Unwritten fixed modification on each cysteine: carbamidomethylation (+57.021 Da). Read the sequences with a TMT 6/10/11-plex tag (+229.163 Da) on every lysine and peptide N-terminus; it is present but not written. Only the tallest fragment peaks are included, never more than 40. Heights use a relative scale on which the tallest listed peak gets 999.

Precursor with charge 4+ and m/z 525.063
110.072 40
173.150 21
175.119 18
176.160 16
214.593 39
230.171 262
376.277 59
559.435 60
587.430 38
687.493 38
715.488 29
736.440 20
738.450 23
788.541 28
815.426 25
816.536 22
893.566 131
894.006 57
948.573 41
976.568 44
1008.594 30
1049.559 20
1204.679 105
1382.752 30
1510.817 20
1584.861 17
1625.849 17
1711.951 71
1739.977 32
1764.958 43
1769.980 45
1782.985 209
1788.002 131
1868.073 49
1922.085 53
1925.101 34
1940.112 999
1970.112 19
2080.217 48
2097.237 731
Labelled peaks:
* 376.277 = y1 +K
* 893.566 = y3 +CK
* 1008.594 = y4 +D
* 1382.752 = y7 +TCL
* 1510.817 = y8 +Q
* 587.430 = b1 +K
* 715.488 = b2 +Q
* 816.536 = b3 +T
* 976.568 = b4 +C
* 1204.679 = b6 +LD
* 559.435 = a1
* 687.493 = a2
* 788.541 = a3
* 948.573 = a4
* 2097.237 = precursor
* 230.171 = cleaved tag
Interpretation: KQTCLDCKK
Probability: 99%
Mods: only the fixed ones; Intensity explained: 45%; Backbone bonds with an ion: 7 of 8; Organism: Homo sapiens

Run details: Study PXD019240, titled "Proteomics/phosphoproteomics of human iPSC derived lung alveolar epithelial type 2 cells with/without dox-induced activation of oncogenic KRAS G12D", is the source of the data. The sample derives from Homo sapiens. Sample conditions: strain: iPSC line with NKX2-1 GFP and SFTPC tdTomato reporters; material: iPSC-derived alveolar epithelial type 2 cells; genotype: doxycycline-inducible KRAS G12D in AAVS1; extract: whole proteome; tmt mix: doxycycline vs vehicle. Proteolysis: trypsin. Note that the instrument was Q Exactive HF-X. Multiply charged fragments may be listed at their singly charged m/z, since the data were charge-deconvoluted.